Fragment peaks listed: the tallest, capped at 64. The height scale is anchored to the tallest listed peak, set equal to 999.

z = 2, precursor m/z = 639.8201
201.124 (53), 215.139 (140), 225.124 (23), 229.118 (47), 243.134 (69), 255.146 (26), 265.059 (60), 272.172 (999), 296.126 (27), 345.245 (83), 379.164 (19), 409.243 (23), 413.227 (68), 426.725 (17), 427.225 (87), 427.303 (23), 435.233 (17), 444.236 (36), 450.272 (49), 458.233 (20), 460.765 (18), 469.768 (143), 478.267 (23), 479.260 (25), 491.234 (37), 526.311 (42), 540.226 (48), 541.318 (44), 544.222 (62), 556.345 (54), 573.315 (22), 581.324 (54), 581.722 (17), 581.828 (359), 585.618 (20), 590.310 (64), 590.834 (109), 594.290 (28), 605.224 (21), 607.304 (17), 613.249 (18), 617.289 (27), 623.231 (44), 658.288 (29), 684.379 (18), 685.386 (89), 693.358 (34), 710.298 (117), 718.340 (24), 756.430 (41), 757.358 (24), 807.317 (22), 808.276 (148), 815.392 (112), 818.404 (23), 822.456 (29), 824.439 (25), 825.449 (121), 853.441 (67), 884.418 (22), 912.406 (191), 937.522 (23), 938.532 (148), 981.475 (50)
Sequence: ELLS(+79.97)AEENK(+4.03)R(+6.02)
P(correct): 99%
Modifications: phosphorylation on S4, a SILAC label on K9 and a heavy SILAC label on R10
Elemental formula: C43[13C]6H82[2H]4N15O22P
Error: -0.4 ppm
Cleavages seen: 5 of 9
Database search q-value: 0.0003
From protein: SAFB-like transcription modulator (SLTM, Q9NWH9)
Species: Homo sapiens
Fragment ions: 427.303: y3, 556.345: y4, 685.386: y5, 756.430: y6, 243.134: b2, 825.449: y7-H3PO4, 413.227: y7-H3PO4 2+, 938.532: y8-H3PO4, 469.768: y8-H3PO4 2+, 526.311: y9-H3PO4 2+, 225.124: b2-H2O, 215.139: a2, 590.834: p-H3PO4 2+

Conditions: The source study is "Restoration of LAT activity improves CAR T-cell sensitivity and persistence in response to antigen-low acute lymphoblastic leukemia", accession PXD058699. Sample species: Homo sapiens. Experimental condition: strain: Jurkat (CD22BBz CAR clone) co-incubated with NALM6; material: cells; time: 15 min co-incubation; extract: phosphopeptides (TiO2 and Fe-NTA enrichment); fraction: high pH fraction 5. Enzyme: trypsin. Fragment spectra were generated by HCD and measured on Q Exactive HF-X.